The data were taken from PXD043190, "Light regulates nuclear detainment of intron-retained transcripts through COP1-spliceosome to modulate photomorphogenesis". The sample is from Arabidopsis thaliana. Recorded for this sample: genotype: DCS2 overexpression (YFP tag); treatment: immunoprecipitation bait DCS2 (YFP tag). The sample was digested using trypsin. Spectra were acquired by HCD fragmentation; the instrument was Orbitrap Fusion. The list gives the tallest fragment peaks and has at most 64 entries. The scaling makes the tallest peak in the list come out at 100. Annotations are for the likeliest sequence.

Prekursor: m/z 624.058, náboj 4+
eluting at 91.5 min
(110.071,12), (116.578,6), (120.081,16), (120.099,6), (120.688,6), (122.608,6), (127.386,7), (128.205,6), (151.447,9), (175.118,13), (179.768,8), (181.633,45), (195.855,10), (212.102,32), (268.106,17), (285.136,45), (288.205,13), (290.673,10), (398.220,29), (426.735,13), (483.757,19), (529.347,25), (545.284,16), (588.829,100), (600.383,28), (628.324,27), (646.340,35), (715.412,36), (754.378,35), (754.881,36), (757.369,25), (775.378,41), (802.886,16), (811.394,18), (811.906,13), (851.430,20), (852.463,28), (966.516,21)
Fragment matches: {"H immonium": 110.071, "F immonium": 120.081, "y(1)": 175.118, "int. PN": 212.102, "b(2)": 285.136, "y(2)": 288.205, "b(3)": 398.220, "y(8)++": 426.735, "y(9)++": 483.757, "y(5)": 529.347, "b(4)": 545.284, "y(11)++": 588.829, "y(6)": 600.383, "b(5)-H2O": 628.324, "b(5)": 646.340, "y(7)": 715.412, "y(14)++": 754.378, "y(14)++ isotope": 754.881, "b(6)-H2O": 757.369, "b(6)": 775.378, "y(15)-NH3++": 802.886, "y(15)++": 811.394, "y(8)": 852.463, "y(9)": 966.516}
Sequence: FHLFTEPNSEDPLNHDAAAVLR (firm)
Mods: none; Molecular formula: C111H165N31O35; Calculated mass: 2492.2084 Da; Intensity explained: 80%; Bonds covered: 15 of 21; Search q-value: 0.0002; Protein: NEDD8-conjugating enzyme Ubc12 (RCE1, Q9SDY5); Observed mass: 2492.203 Da; Residues whose order the peaks leave open: F1-H2, S9-D11, P12-L13, A18-V20